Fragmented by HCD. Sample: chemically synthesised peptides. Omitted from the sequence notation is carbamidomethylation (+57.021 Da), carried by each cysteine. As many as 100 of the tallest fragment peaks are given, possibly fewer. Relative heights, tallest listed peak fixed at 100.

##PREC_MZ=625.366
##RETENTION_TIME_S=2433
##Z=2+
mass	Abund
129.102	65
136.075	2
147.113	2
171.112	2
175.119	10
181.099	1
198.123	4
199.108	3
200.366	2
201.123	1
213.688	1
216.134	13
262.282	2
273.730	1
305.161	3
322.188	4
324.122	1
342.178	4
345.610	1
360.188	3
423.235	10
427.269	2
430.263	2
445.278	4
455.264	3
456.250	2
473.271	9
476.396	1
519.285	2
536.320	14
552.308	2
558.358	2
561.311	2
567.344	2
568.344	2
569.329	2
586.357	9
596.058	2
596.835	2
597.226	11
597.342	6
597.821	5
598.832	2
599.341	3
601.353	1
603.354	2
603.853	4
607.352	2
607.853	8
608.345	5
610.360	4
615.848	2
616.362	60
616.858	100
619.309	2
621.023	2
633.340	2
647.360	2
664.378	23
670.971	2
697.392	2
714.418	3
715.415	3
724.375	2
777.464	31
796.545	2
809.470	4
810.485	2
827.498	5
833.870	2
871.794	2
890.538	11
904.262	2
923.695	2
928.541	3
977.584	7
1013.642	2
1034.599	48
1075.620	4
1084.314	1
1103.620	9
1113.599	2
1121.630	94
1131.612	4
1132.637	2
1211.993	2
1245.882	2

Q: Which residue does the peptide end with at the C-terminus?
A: The residue is arginine (R).

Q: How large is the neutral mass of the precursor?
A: Computed: 1248.717 Da. Method: (m/z − 1.00728) × 2.

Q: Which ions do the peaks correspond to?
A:
mz,ion
175.119,y1 +R
322.188,y2 +F
423.235,y3 +T
536.320,y4 +L
664.378,y5 +Q
777.464,y6 +L
890.538,y7 +L
977.584,y8 +S
1034.599,y9 +G
1121.630,y10 +S
216.134,b2 +KS
360.188,b4 +GS
473.271,b5 +L
586.357,b6 +L
714.418,b7 +Q
827.498,b8 +L
928.541,b9 +T
1075.620,b10 +F
305.161,y2-NH3
1103.620,y10-H2O
552.308,y10-H2O++
198.123,b2-H2O
199.108,b2-NH3
342.178,b4-H2O
455.264,b5-H2O
456.250,b5-NH3
568.344,b6-H2O
569.329,b6-NH3
697.392,b7-NH3
445.278,a5
558.358,a6
616.362,precursor-H2O++
616.858,precursor-NH3++
201.123,internal SL

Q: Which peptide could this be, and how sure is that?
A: KSGSLLQLTFR, almost certain

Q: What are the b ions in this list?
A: b2, b4, b5, b6, b7, b8, b9 and b10.

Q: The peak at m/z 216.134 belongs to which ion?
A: The peak at m/z 216.134 is the ion b2, which here means the first 2 residues (KS), charge 1+.